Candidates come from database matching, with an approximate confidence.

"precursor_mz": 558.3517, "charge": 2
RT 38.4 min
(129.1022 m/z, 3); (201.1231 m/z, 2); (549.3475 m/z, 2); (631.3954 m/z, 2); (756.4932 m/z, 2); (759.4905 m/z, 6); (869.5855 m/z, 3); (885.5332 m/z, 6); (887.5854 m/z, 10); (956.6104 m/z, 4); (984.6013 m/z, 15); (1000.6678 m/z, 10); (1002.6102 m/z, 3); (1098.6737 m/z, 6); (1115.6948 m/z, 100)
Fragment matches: 631.40 = y5, 759.49 = y6 +K, 887.59 = y7 +K, 1000.67 = y8 +L, 885.53 = b7, 984.60 = b8 +V, 201.12 = a2, 956.61 = a8, 549.35 = p-H2O 2+, 1115.69 = p
Assignment: DLKKRIMVL
Confidence: 99%
Next best: none close
Modifications: none
Calculated mass: 1114.6896 Da
Mass error: -0.7 ppm
Bonds covered: 6 of 8
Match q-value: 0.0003
Protein match: Syntaxin-binding protein 4 (STXBP4, Q6ZWJ1)
Position in protein: 401-409
Organism: Homo sapiens
Observed mass: 1114.689 Da

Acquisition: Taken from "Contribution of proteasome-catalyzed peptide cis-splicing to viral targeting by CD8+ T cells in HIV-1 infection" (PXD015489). Species sampled: Homo sapiens. Sample details: strain: C8166; material: T cell line cells; treatment: uninfected; extract: HLA class I-bound peptides (W6/32 immunoprecipitation). Prep note: protease digestion skipped. The instrument in this experiment was Orbitrap Fusion Lumos.